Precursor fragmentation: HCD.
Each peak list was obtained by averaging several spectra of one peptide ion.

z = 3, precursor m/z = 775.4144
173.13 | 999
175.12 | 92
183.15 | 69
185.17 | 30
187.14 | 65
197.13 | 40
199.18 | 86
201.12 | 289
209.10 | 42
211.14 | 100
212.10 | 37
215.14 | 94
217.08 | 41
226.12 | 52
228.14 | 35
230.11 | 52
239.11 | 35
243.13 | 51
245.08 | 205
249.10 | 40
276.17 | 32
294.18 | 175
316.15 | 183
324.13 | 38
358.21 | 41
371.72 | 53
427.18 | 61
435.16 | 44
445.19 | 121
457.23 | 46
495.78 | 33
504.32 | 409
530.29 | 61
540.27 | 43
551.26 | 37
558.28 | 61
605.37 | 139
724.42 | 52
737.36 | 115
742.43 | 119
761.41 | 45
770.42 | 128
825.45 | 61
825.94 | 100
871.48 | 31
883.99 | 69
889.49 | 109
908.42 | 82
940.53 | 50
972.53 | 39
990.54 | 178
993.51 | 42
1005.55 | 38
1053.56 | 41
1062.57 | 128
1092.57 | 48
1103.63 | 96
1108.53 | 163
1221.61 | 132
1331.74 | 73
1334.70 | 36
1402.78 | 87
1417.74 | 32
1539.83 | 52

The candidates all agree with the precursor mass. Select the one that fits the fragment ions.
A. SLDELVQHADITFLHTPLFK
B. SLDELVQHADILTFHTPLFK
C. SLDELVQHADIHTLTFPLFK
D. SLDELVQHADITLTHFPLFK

B fits best.

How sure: 0.99
Assigned peaks:
| m/z | ion |
|---|---|
| 294.18 | y2+ |
| 504.32 | y4+ |
| 605.37 | y5+ |
| 742.43 | y6+ |
| 371.72 | y6++ |
| 889.49 | y7+ |
| 990.54 | y8+ |
| 495.78 | y8++ |
| 1103.63 | y9+ |
| 1331.74 | y11+ |
| 1402.78 | y12+ |
| 1539.83 | y13+ |
| 770.42 | y13++ |
| 883.99 | y15++ |
| 940.53 | y16++ |
| 1062.57 | y18++ |
| 201.12 | b2+ |
| 316.15 | b3+ |
| 445.19 | b4+ |
| 558.28 | b5+ |
| 993.51 | b9+ |
| 1108.53 | b10+ |
| 1221.61 | b11+ |
| 1334.70 | b12+ |
| 276.17 | y2-H2O+ |
| 724.42 | y6-H2O+ |
| 871.48 | y7-H2O+ |
| 972.53 | y8-H2O+ |
| 761.41 | y13-H2O++ |
| 825.45 | y14-H2O++ |
| 825.94 | y14-NH3++ |
| 1053.56 | y18-H2O++ |
| 427.18 | b4-H2O+ |
| 540.27 | b5-H2O+ |
| 1417.74 | b13-H2O+ |
| 173.13 | a2+ |
| 530.29 | a5+ |
| 183.15 | internal PL-CO |
| 187.14 | internal LT-CO |
| 197.13 | internal LT-H2O |
| 209.10 | internal HA |
| 211.14 | internal PL |
| 215.14 | internal LT |
| 217.08 | internal DE-CO |
| 228.14 | internal VQ |
| 239.11 | internal HT |
| 243.13 | internal EL |
| 245.08 | internal DE |
| 324.13 | internal HAD |
| 358.21 | internal PLF |
| 457.23 | internal DELV |